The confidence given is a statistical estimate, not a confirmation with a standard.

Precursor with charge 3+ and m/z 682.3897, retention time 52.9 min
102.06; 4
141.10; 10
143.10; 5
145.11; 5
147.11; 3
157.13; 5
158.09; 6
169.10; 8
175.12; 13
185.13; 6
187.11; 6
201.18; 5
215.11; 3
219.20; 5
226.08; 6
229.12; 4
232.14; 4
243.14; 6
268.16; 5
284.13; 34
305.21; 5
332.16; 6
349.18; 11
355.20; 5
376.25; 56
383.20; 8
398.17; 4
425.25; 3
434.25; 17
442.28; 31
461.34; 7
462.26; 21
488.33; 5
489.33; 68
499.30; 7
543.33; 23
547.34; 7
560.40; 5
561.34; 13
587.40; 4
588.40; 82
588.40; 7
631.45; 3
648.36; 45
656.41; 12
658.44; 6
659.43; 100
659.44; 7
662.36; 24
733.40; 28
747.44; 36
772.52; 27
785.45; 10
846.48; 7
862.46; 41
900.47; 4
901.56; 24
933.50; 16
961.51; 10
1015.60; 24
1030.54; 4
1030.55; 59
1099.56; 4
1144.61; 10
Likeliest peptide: [iTRAQ8plex]-AIVAIENPADVSVISSR (0.99)
Chemical formula: C82[13C]7H153N24[15N]O29
Matched intensity: 58%
Bond coverage: 15 of 16
Precursor neutral mass: 2044.147 Da
What each peak is: 102.06 = E immonium, 141.10 = internal-PA-CO, 157.13 = internal-AI-CO, 158.09 = y1-NH3, 169.10 = internal-PA, 175.12 = y1, 185.13 = internal-AI, 187.11 = internal-VS, 243.14 = internal-IE, 284.13 = internal-PAD, 332.16 = y3-NH3, 349.18 = y3, 376.25 = b1, 461.34 = a2, 462.26 = y4, 489.33 = b2, 543.33 = y5-H2O, 560.40 = a3, 561.34 = y5, 588.40 = b3, 631.45 = a4, 648.36 = y6, 659.44 = b4, 747.44 = y7, 772.52 = b5, 862.46 = y8, 901.56 = b6, 933.50 = y9, 1015.60 = b7, 1030.55 = y10, 1144.61 = y11

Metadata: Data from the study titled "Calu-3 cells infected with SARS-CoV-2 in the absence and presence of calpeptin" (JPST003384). Biological source: Homo sapiens. Sample conditions: strain: Calu-3; material: cells. The protease used was trypsin. Mass spectrometer used: TripleTOF 5600.